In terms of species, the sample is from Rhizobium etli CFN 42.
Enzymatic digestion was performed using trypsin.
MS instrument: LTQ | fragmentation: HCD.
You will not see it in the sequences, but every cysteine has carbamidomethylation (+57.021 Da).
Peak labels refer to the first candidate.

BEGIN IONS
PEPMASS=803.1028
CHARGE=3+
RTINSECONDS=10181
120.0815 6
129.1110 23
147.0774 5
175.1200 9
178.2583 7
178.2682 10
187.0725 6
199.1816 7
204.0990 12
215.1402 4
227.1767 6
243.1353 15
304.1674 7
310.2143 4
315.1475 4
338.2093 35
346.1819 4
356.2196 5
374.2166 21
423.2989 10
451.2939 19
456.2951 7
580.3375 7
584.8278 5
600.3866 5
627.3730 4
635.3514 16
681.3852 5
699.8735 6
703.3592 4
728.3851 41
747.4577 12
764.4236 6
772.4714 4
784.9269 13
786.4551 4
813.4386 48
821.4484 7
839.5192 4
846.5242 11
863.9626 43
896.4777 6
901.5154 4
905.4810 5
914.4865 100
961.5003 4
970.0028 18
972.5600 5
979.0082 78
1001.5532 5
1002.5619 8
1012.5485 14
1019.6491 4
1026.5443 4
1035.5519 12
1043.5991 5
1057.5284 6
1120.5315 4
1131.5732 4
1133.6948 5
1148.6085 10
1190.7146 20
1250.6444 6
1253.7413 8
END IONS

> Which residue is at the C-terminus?
Arginine (R).

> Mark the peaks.
175.1200 is y1 +R, 374.2166 is y3 +AQ, 786.4551 is y7, 1012.5485 is y9 +PE, 584.8278 is y10²⁺ +R, 635.3514 is y11²⁺ +T, 699.8735 is y12²⁺ +E, 728.3851 is y13²⁺ +G, 784.9269 is y14²⁺ +L, 813.4386 is y15²⁺ +G, 863.9626 is y16²⁺ +T, 914.4865 is y17²⁺ +T, 979.0082 is y18²⁺ +E, 1035.5519 is y19²⁺ +L, 338.2093 is b3 +[-17.0265]-QIL, 451.2939 is b4 +L, 580.3375 is b5 +E, 681.3852 is b6 +T, 905.4810 is y17-H2O²⁺, 970.0028 is y18-H2O²⁺, 1026.5443 is y19-H2O²⁺, 764.4236 is b7-H2O, 821.4484 is b8-H2O, 310.2143 is a3, 423.2989 is a4, 187.0725 is internal-GE, 199.1816 is internal-IL-CO, 215.1402 is internal-LE-CO, 227.1767 is internal-IL, 243.1353 is internal-LE, 356.2196 is internal-LLE

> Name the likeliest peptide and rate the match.
1. [-17.0265]-QILLETTGLGETRPEAIIDAQR | confident, 99%

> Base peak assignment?
At m/z 914.4865 the ion is y17²⁺, which denotes the last 17 residues (TTGLGETRPEAIIDAQR), charge 2+.